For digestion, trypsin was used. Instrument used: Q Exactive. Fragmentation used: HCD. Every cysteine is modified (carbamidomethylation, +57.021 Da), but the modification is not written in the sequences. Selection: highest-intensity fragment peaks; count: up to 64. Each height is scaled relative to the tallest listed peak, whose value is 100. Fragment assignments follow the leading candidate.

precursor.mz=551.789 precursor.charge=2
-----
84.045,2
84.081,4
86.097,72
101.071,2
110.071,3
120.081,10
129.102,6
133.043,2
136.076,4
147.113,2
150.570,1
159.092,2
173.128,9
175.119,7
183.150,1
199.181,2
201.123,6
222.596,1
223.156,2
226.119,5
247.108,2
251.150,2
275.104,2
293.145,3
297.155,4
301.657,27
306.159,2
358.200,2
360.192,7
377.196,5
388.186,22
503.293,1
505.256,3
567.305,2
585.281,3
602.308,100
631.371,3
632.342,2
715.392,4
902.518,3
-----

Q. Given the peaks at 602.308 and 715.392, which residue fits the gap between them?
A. Difference 113.084, in line with leucine or isoleucine (L/I) (residue mass 113.084).

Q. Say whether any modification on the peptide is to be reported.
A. Yes - cyclisation to pyroglutamate on the N-terminus.

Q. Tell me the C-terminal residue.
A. Arginine, written R.

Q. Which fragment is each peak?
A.
84.045 a1+
86.097 immonium L/I
101.071 immonium Q
136.076 immonium Y
175.119 y1+
226.119 int. PQ
247.108 a2+
275.104 b2+
293.145 y5-NH3++
297.155 int. PQA
301.657 y5++
306.159 y2+
358.200 y6++
360.192 a3+
377.196 y3+
388.186 b3+
505.256 y4+
585.281 y5-NH3+
602.308 y5+
715.392 y6+

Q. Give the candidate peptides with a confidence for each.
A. [-17.0265]-QYLLPQAMR (very high, 99%)